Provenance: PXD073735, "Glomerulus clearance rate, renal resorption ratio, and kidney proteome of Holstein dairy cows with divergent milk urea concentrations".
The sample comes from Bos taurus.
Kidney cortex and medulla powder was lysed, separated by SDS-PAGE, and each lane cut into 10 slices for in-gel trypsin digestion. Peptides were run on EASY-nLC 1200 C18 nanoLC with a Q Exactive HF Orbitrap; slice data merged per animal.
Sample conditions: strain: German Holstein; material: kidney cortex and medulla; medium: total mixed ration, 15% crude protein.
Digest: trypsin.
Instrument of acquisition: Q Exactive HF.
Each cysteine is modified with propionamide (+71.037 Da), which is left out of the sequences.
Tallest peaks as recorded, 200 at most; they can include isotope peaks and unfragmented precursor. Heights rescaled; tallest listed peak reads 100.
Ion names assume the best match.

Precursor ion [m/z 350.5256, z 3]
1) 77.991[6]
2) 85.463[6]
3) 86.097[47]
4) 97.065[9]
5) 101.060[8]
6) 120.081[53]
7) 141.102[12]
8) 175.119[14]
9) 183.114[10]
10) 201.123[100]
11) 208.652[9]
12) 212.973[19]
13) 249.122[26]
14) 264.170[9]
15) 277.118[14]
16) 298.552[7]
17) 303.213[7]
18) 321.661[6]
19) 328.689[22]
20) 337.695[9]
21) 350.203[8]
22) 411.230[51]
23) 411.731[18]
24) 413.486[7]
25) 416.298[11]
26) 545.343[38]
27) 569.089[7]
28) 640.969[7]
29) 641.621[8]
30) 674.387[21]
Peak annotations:
175.119 y1
303.213 y2
416.298 y3
208.652 y3 2+
545.343 y4
674.387 y5
337.695 y5 2+
411.230 y6 2+
264.170 y4-H2O 2+
328.689 y5-H2O 2+
201.123 a2
249.122 internal FE-CO
277.118 internal FE
86.097 imm. L/I
120.081 imm. F
411.731 y6 2+ M+1
Top candidate: DLFEELKR
Certainty: high, 99%
Runners-up: nothing close
Calculated mass: 1048.5553 Da | Error: -0.3 ppm | Bond coverage: 6 of 7 | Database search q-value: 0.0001 | Source protein: Glypican 4 (GPC4, F1MCX1) | Protein positions: 141-148 | Species: Bos taurus | Precursor neutral mass: 1048.555 Da | Order not fixed by the main ion series: D1-L2